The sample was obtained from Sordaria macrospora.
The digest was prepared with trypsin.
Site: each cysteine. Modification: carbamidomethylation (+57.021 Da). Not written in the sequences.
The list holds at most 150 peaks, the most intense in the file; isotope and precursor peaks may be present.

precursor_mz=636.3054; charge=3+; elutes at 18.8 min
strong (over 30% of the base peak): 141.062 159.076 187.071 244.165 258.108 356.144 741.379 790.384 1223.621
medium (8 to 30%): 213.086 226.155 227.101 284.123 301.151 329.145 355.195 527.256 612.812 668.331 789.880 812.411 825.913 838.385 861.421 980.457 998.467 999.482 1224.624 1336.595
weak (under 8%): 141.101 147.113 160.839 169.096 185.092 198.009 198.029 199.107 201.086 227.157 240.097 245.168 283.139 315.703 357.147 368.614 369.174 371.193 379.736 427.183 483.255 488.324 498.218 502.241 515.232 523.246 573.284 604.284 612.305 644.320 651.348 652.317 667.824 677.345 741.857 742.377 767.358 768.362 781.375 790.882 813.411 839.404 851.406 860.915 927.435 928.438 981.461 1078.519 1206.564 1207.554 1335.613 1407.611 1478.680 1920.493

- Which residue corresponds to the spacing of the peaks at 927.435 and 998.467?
  For a gap of 71.032, the match is alanine (A), with residue mass 71.037.

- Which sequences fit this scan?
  {"GEAAPEEPKADAPAAEEPK": "99%"}

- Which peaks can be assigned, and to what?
  147.113: y1; 244.165: y2; 502.241: y4; 573.284: y5; 644.320: y6; 741.379: y7; 371.193: y7++; 812.411: y8; 927.435: y9; 998.467: y10; 1223.621: y12; 612.305: y12++; 789.880: y15++; 860.915: y17++; 187.071: b2; 258.108: b3; 329.145: b4; 980.457: b10; 667.824: b14++; 226.155: y2-H2O; 355.195: y3-H2O; 1335.613: y13-NH3; 668.331: y13-NH3++; 781.375: y15-NH3++; 240.097: b3-H2O; 159.076: a2; 301.151: a4; 141.101: internal-AP-CO; 169.096: internal-AP; 199.107: internal-PE-CO; 201.086: internal-EA; 227.101: internal-PE; 284.123: internal-DAP; 356.144: internal-PEE; 369.174: internal-EAAP; 427.183: internal-APEE; 483.255: internal-PKADA; 498.218: internal-PAAEE; 227.157: y2-H2O M+1; 245.168: y2 M+1; 357.147: internal-PEE M+1; 742.377: y7 M+1; 813.411: y8 M+1; 928.438: y9 M+1; 981.461: b10 M+1; 1224.624: y12 M+1

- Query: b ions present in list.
  b2, b3, b4, b10 and b14.

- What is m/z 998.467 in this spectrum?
  Peak at m/z 998.467, assigned y10: the last 10 residues (ADAPAAEEPK), charge 1+.

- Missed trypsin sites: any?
  1 missed, following K9.

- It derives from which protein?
  14-3-3 domain-containing protein (SMACR_00625, A0A8S8ZRF9), residues 242 to 260.